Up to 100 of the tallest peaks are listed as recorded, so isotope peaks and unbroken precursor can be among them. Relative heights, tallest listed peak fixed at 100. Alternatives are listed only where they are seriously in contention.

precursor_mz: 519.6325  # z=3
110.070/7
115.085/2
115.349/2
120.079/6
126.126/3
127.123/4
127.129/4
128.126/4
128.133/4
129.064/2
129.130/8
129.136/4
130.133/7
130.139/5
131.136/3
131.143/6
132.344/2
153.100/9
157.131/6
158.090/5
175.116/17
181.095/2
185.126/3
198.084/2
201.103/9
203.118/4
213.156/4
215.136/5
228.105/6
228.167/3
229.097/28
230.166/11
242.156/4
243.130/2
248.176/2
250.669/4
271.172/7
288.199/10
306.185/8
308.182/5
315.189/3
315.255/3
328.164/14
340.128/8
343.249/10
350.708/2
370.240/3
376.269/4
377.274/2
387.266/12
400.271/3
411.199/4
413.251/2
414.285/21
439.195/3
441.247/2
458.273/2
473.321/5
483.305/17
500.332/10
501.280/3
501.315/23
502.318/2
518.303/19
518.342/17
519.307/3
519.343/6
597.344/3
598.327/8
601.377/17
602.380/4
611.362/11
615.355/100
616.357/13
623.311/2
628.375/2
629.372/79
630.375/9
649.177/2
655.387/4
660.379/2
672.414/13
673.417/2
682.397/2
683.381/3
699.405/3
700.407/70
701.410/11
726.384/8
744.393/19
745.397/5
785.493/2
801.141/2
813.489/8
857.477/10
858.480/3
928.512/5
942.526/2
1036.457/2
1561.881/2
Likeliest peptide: [TMT6plex]-LASQALEPMVLR
Estimated confidence: 99%
Mods: a TMT 6/10/11-plex tag on the N-terminus
Formula: C66[13C]4H122N17[15N]O19S
Monoisotopic mass: 1555.8959 Da
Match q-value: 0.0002
From protein: WD repeat and FYVE domain-containing protein 3 (Wdfy3, Q6VNB8)
Position in protein: 930-941
Organism: Mus musculus
Precursor neutral mass: 1555.876 Da
Residues the ladder does not order: P8-M9
Peak assignments: 175.12 y1 | 288.20 y2 | 387.27 y3 | 615.36 y5 | 308.18 y5(2+) | 744.39 y6 | 857.48 y7 | 928.51 y8 | 343.25 b1 | 414.29 b2 | 501.32 b3 | 629.37 b4 | 700.41 b5 | 813.49 b6 | 942.53 b7 | 158.09 y1-NH3 | 271.17 y2-NH3 | 370.24 y3-NH3 | 501.28 y4-NH3 | 598.33 y5-NH3 | 726.38 y6-H2O | 483.31 b3-H2O | 611.36 b4-H2O | 682.40 b5-H2O | 683.38 b5-NH3 | 315.26 a1 | 473.32 a3 | 601.38 a4 | 672.41 a5 | 785.49 a6 | 157.13 int. AL-CO | 185.13 int. AL | 201.10 int. PM-CO | 213.16 int. VL | 215.14 int. LE-CO | 229.10 int. PM | 243.13 int. LE | 328.16 int. PMV | 441.25 int. PMVL | 230.17 intact tag | 126.13 tag reporter | 127.12 tag reporter | 127.13 tag reporter | 128.13 tag reporter | 128.13 tag reporter | 129.13 tag reporter | 129.14 tag reporter | 130.13 tag reporter | 130.14 tag reporter | 131.14 tag reporter | 131.14 tag reporter | 502.32 b3 M+1 | 602.38 a4 M+1 | 616.36 y5 M+1 | 630.38 b4 M+1 | 673.42 a5 M+1 | 701.41 b5 M+1 | 745.40 y6 M+1 | 858.48 y7 M+1

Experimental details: The sample was taken from Mus musculus. The peptides come from proteins digested with trypsin. Setup: Orbitrap Exploris 240, HCD.